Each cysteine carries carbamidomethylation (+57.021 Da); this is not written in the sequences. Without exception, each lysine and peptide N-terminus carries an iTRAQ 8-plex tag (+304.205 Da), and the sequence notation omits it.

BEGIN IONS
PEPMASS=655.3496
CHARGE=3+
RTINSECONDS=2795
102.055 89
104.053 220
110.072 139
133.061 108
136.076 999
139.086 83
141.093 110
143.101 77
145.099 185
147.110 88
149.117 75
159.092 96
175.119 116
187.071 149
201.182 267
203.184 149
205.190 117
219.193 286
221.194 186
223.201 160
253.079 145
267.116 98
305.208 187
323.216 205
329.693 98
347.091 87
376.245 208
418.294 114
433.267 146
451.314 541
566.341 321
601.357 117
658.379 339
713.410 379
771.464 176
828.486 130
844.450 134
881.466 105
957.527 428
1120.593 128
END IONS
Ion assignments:
451.314	y1 +K
566.341	y2 +D
713.410	y3 +F
844.450	y4 +M
376.245	b1 +A
433.267	b2 +G
601.357	b4 +PA
658.379	b5 +G
771.464	b6 +L
828.486	b7 +G
957.527	b8 +E
1120.593	b9 +Y
187.071	int. GE
102.055	Imm-E
104.053	Imm-M
136.076	Imm-Y
Match: AGPAGLGEYMFDK (very high, 99%)
PTMs: only the fixed ones | Elemental formula: C75[13C]14H138N20[15N]2O25S | Error: -3.3 ppm | Explained intensity: 58% | Backbone bonds with an ion: 11 of 12 | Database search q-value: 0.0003 | Taxon: Penaeus vannamei | Order not shown by the fragments: P3-A4

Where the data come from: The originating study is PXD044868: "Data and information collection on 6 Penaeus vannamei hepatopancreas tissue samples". The sample was obtained from Penaeus vannamei. Proteolytic enzyme: trypsin. Instrument | Q Exactive HF.